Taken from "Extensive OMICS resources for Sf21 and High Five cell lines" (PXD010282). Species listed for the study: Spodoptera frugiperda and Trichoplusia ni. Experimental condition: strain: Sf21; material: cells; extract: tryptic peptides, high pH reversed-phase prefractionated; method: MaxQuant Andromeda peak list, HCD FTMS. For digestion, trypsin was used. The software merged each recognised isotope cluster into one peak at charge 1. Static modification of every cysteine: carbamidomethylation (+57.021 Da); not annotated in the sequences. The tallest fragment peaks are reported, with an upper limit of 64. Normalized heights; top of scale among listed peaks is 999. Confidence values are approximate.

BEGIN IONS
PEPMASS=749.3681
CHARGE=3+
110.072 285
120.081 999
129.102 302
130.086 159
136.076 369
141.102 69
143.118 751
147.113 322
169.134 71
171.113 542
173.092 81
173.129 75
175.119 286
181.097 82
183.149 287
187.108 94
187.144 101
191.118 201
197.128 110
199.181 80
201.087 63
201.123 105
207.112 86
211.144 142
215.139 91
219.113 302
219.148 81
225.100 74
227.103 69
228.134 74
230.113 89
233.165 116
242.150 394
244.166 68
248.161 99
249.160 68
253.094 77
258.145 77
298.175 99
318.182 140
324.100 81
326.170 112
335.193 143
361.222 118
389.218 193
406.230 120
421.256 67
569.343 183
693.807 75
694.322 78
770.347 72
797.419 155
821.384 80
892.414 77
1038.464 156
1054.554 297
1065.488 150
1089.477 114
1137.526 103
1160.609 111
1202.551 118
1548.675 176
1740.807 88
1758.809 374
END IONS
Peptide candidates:
1. AVAFVPISGW[Oxidation]HGDNMLEASTK | highly likely, 95%
Modified residues: oxidation on W10
Mass error: -0.6 ppm
Share of listed intensity explained: 66%
Backbone bonds with an ion: 11 of 20
Observed mass: 2245.082 Da
Cleavage: one end was not made by the enzyme
Explained peaks: 120.081 = imm F, 143.118 = a2+, 171.113 = b2+, 242.150 = b3+, 1758.809 = y16+, 147.113 = y1+, 129.102 = y1-H2O+, 219.113 = internal AF, 183.149 = internal PI-CO, 110.072 = imm H, 191.118 = internal AF-CO, 389.218 = b4+, 1548.675 = y14+, 130.086 = y1-NH3+, 1065.488 = y10+, 335.193 = y3+, 211.144 = internal PI, 318.182 = internal VAF, 406.230 = y4+, 1202.551 = y11+, 361.222 = a4+, 197.128 = internal VP, 201.123 = internal IS, 248.161 = y2+, 298.175 = internal PIS, 1740.807 = y16-H2O+, 173.092 = internal EA-CO, 258.145 = internal ISG, 693.807 = y12-H2O++, 173.129 = internal IS-CO, 169.134 = internal VP-CO, 201.087 = internal EA